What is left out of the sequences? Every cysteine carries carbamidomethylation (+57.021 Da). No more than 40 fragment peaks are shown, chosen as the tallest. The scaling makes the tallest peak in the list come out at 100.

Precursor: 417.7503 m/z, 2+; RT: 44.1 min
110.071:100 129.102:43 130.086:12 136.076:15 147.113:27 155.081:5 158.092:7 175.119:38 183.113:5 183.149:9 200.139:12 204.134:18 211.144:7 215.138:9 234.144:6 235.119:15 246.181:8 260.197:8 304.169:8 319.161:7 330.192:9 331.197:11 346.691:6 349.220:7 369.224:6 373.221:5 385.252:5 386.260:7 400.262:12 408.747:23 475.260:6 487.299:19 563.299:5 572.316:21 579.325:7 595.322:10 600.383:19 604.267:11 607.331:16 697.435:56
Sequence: HPLLQAR
Estimated confidence: 65%
Not ruled out: HPVPTKR (30%)
Another sequence also explains some of the peaks.
Neutral mass: 833.486 Da
Peaks accounted for under the best match: y1 (175.119), y4 (487.299), y5 (600.383), y6 (697.435), y6++ (349.220), b2 (235.119), y1-NH3 (158.092), b3-H2O (330.192), b5-NH3 (572.316), parent-H2O++ (408.747), int(PL-CO) (183.149), int(PL) (211.144), H immonium (110.071)

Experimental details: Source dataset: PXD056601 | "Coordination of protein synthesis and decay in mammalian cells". Material from Mus musculus was analysed. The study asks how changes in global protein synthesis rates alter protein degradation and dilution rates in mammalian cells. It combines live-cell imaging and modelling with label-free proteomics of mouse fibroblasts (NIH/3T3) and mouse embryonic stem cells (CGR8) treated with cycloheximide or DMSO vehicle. The protease used was trypsin. The peptide ions were fragmented by HCD; the mass spectrometer was Orbitrap Exploris 480.